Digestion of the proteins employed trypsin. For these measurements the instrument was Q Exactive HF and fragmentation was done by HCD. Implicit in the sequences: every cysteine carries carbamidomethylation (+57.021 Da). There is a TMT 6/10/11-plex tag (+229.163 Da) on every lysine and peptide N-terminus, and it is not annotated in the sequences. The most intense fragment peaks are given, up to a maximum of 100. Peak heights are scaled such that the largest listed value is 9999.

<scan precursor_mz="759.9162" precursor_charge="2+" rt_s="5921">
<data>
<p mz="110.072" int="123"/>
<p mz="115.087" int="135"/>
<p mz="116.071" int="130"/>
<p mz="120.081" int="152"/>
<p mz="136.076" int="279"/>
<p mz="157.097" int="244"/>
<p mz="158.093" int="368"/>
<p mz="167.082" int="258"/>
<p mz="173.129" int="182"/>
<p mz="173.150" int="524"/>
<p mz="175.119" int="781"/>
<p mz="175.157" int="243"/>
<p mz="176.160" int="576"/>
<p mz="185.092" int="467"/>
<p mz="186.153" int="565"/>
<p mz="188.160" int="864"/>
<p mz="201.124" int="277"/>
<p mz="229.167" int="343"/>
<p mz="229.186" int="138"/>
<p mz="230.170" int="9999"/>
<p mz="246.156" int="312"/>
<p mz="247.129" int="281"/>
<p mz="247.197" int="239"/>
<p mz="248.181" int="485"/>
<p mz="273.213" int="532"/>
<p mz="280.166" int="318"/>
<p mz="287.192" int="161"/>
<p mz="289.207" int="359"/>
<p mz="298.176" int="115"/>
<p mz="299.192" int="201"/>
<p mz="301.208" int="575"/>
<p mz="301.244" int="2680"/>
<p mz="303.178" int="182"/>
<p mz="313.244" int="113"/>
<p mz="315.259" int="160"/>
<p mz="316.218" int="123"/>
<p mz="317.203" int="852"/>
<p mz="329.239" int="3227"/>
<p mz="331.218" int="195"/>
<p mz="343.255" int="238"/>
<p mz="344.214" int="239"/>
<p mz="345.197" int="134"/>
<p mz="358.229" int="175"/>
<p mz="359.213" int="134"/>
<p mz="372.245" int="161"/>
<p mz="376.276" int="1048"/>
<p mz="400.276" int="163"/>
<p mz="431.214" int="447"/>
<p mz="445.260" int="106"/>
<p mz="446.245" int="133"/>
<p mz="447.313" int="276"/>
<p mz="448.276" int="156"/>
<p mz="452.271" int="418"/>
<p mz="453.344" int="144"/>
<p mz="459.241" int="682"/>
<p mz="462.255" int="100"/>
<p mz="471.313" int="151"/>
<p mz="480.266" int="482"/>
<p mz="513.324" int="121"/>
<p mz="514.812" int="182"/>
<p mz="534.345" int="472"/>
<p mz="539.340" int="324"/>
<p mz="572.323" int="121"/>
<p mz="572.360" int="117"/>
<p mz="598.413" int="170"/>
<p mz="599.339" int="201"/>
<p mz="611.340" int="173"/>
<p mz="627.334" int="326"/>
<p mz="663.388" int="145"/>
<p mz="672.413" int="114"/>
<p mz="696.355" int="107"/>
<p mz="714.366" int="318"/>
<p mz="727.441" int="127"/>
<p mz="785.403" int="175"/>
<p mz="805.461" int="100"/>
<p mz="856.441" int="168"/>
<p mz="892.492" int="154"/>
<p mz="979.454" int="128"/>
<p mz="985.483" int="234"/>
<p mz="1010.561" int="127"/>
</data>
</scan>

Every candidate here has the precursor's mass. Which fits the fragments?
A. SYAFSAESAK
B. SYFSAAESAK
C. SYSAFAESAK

Candidate B. b and y ion matches: 9 for A, 13 for B and 9 for C.

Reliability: 99%
Fragment ions: {"y1": 376.276, "y2": 447.313, "y3": 534.345, "y4": 663.388, "y6": 805.461, "y7": 892.492, "b1": 317.203, "b2": 480.266, "b3": 627.334, "b4": 714.366, "b5": 785.403, "b6": 856.441, "b7": 985.483, "b2-H2O": 462.255, "b4-H2O": 696.355, "a1": 289.207, "a2": 452.271, "a3": 599.339, "immonium F": 120.081, "immonium Y": 136.076, "tag ion": 230.170}